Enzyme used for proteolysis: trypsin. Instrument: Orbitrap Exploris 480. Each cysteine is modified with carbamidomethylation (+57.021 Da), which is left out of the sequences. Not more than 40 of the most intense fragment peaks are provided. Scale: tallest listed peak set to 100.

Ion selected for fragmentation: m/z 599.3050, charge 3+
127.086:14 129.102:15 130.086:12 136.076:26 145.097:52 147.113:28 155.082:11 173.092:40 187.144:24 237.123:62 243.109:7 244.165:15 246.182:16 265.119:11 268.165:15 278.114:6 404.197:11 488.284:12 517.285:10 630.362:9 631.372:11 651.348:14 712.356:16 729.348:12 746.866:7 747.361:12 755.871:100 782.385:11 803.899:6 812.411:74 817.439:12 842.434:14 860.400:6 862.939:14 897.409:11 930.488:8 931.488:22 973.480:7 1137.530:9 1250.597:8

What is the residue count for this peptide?
Number of residues: 15.

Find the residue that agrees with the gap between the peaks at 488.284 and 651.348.
The two peaks differ by 163.064; this matches tyrosine (Y), residue mass 163.063.

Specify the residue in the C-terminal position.
K, lysine.

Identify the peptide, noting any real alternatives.
ATLSQRLEDMYNQVK
Est. probability: 0.99

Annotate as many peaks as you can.
- 147.113: y1 +K
- 246.182: y2 +V
- 488.284: y4 +NQ
- 651.348: y5 +Y
- 782.385: y6 +M
- 897.409: y7 +D
- 712.356: y11^2+
- 755.871: y12^2+ +S
- 812.411: y13^2+ +L
- 862.939: y14^2+ +T
- 173.092: b2 +AT
- 129.102: y1-H2O
- 130.086: y1-NH3
- 746.866: y12-H2O^2+
- 747.361: y12-NH3^2+
- 803.899: y13-NH3^2+
- 155.082: b2-H2O
- 268.165: b3-H2O
- 145.097: a2
- 243.109: NQ internal
- 278.114: YN internal
- 136.076: immonium Y

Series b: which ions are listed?
b2.